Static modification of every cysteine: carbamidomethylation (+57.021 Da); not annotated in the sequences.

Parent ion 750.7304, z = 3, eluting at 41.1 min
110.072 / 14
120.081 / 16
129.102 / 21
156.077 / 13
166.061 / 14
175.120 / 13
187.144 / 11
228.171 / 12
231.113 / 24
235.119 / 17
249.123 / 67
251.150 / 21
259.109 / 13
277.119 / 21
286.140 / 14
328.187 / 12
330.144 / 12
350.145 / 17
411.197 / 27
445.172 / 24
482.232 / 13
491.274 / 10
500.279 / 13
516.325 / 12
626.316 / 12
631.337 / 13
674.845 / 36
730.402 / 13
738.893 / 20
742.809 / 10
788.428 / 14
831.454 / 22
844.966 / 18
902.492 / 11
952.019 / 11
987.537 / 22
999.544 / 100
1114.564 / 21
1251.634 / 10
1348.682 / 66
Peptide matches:
1. EFADVIVKPHDPATVDEVLR: 99%
Molecular formula: C101H160N26O32
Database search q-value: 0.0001
Order taken from the database: E1-F2, D4-V5, D16-L19
Fragment ions: imm H (110.072), imm F (120.081), y1 (175.120), internal VK (228.171), internal PH (235.119), a2 (249.123), b2-H2O (259.109), b2 (277.119), internal ADV (286.140), internal DVI (328.187), b3-H2O (330.144), internal PHD (350.145), b4-H2O (445.172), b9-H2O++ (491.274), b9++ (500.279), b11++ (626.316), y5 (631.337), b12++ (674.845), y6 (730.402), y13++ (738.893), y14++ (788.428), y7 (831.454), y15++ (844.966), b8 (902.492), y17++ (952.019), y18++ (987.537), b9 (999.544), y10 (1114.564), b11 (1251.634), b12 (1348.682)

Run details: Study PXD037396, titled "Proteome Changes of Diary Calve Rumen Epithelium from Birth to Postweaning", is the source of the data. The sample analysed here came from Bos taurus. Conditions of this sample: strain: Holstein; material: rumen epithelium. The enzyme used for digestion was trypsin. Tandem mass spectra were obtained on Q Exactive HF by means of HCD fragmentation.